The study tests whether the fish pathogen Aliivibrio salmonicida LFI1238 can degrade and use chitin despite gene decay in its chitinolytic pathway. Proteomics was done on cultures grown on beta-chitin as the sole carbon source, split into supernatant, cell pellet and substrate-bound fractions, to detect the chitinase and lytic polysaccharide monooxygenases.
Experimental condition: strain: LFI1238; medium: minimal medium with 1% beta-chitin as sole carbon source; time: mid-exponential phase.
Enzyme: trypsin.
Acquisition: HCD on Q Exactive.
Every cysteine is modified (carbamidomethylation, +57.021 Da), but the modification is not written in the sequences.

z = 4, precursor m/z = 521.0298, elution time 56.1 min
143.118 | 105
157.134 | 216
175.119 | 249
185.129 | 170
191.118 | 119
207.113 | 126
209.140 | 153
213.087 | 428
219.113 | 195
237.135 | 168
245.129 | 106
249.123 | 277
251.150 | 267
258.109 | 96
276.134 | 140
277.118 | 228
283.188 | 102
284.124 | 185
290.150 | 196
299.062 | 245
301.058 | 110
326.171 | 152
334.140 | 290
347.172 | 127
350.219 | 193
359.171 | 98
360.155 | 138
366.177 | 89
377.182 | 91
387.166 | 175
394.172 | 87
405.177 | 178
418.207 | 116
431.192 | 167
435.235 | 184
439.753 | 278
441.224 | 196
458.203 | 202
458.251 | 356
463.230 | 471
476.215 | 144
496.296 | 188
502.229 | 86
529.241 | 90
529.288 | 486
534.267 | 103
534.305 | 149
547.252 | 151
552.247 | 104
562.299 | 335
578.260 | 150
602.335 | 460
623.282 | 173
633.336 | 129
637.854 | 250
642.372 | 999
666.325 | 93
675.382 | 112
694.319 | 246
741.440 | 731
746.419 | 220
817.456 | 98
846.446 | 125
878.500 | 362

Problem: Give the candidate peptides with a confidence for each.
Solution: FEGAFAALAPDLHVIAPWR
Chance of being right: 99%

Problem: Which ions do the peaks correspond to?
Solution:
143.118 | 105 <n/a>
157.134 | 216 <internal-AL-CO>
175.119 | 249 <y1>
185.129 | 170 <internal-AL>
191.118 | 119 <internal-AF-CO>
207.113 | 126 <n/a>
209.140 | 153 <internal-HV-CO>
213.087 | 428 <internal-PD>
219.113 | 195 <internal-AF>
237.135 | 168 <internal-HV>
245.129 | 106 <n/a>
249.123 | 277 <a2>
251.150 | 267 <internal-LH>
258.109 | 96 <internal-EGA>
276.134 | 140 <internal-GAF>
277.118 | 228 <b2>
283.188 | 102 <n/a>
284.124 | 185 <internal-APD>
290.150 | 196 <internal-AFA>
299.062 | 245 <n/a>
301.058 | 110 <n/a>
326.171 | 152 <internal-PDL>
334.140 | 290 <b3>
347.172 | 127 <internal-GAFA>
350.219 | 193 <internal-LHV>
359.171 | 98 <n/a>
360.155 | 138 <n/a>
366.177 | 89 <internal-DLH>
377.182 | 91 <a4>
387.166 | 175 <b4-H2O>
394.172 | 87 <n/a>
405.177 | 178 <b4>
418.207 | 116 <n/a>
431.192 | 167 <n/a>
435.235 | 184 <n/a>
439.753 | 278 <y7(2+)>
441.224 | 196 <y3-NH3>
458.203 | 202 <n/a>
458.251 | 356 <y3>
463.230 | 471 <internal-PDLH>
476.215 | 144 <n/a>
496.296 | 188 <y8(2+)>
502.229 | 86 <n/a>
529.241 | 90 <n/a>
529.288 | 486 <y4>
534.267 | 103 <n/a>
534.305 | 149 <n/a>
547.252 | 151 <n/a>
552.247 | 104 <b5>
562.299 | 335 <internal-PDLHV>
578.260 | 150 <n/a>
602.335 | 460 <y10(2+)>
623.282 | 173 <b6>
633.336 | 129 <n/a>
637.854 | 250 <y11(2+)>
642.372 | 999 <y5>
666.325 | 93 <a7>
675.382 | 112 <internal-PDLHVI>
694.319 | 246 <b7>
741.440 | 731 <y6>
746.419 | 220 <n/a>
817.456 | 98 <n/a>
846.446 | 125 <n/a>
878.500 | 362 <y7>

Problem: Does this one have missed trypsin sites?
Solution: No missed cleavages.